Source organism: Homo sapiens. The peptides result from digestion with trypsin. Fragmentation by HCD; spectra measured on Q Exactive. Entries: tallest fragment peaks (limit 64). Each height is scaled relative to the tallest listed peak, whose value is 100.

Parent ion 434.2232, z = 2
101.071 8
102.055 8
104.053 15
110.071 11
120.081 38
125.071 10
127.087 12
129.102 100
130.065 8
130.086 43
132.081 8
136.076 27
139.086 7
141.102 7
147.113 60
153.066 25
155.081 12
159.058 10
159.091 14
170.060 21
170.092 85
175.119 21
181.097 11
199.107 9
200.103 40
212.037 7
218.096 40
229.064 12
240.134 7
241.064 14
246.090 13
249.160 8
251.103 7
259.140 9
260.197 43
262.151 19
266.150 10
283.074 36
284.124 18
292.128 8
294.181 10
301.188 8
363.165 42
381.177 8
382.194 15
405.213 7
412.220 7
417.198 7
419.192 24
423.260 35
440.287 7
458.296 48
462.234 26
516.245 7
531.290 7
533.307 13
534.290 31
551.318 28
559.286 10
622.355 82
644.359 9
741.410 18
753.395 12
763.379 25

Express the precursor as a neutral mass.
866.432 Da = 2 × (m/z − 1.00728).

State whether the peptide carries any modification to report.
The answer is no.

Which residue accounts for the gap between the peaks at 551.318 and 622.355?
It works out to 71.037, which fits alanine (A) (residue mass 71.037).

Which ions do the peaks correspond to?
y1 +K at 147.11, y2 +L at 260.20, y3 +Y at 423.26, y4 +Q at 551.32, y5 +A at 622.36, y6 +M at 753.40, b2 +NM at 246.09, y1-H2O at 129.10, y1-NH3 at 130.09, y4-H2O at 533.31, y4-NH3 at 534.29, b2-NH3 at 229.06, a2 at 218.10, internal AQY at 363.17, internal QYL at 405.21, imm. Q at 101.07, imm. M at 104.05, imm. Y at 136.08

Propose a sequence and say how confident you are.
NMAQYLK - firm
Another precursor seems to contribute: AKDFPPADPTIK (3+, m/z 433.90): y4 at 458.30, b4 at 462.23, b5 at 559.29, y6 at 644.36, y7 at 741.41